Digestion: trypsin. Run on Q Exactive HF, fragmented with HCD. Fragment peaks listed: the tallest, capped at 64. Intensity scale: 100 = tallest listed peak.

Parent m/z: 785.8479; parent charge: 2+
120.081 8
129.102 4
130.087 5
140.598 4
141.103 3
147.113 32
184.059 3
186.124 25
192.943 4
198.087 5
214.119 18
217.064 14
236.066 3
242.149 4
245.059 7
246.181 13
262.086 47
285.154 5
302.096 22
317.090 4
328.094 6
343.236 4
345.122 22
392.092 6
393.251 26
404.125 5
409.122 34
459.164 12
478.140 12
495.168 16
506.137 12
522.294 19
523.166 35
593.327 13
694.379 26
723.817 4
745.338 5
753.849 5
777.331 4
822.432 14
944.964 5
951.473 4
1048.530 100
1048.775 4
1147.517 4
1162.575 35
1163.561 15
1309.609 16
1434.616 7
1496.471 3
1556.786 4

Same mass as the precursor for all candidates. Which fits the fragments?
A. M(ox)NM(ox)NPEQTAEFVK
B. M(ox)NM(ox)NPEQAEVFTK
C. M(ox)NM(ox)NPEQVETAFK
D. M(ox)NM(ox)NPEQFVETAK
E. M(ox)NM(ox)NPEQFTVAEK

A, which is M(ox)NM(ox)NPEQTAEFVK. Matched b and y ions stand at 14 for A, 10 for B, 10 for C, 10 for D and 10 for E.

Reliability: near certain, 99%
Interpreted peaks: 147.113 -> y1 | 246.181 -> y2 | 393.251 -> y3 | 522.294 -> y4 | 593.327 -> y5 | 694.379 -> y6 | 822.432 -> y7 | 951.473 -> y8 | 1048.530 -> y9 | 1162.575 -> y10 | 1309.609 -> y11 | 262.086 -> b2 | 409.122 -> b3 | 523.166 -> b4 | 129.102 -> y1-H2O | 130.087 -> y1-NH3 | 198.087 -> b2-CH4SO | 245.059 -> b2-NH3 | 345.122 -> b3-CH4SO | 392.092 -> b3-NH3 | 459.164 -> b4-CH4SO | 506.137 -> b4-NH3 | 495.168 -> a4 | 753.849 -> precursor-CH4SO(2+) | 777.331 -> precursor-NH3(2+) | 120.081 -> imm. F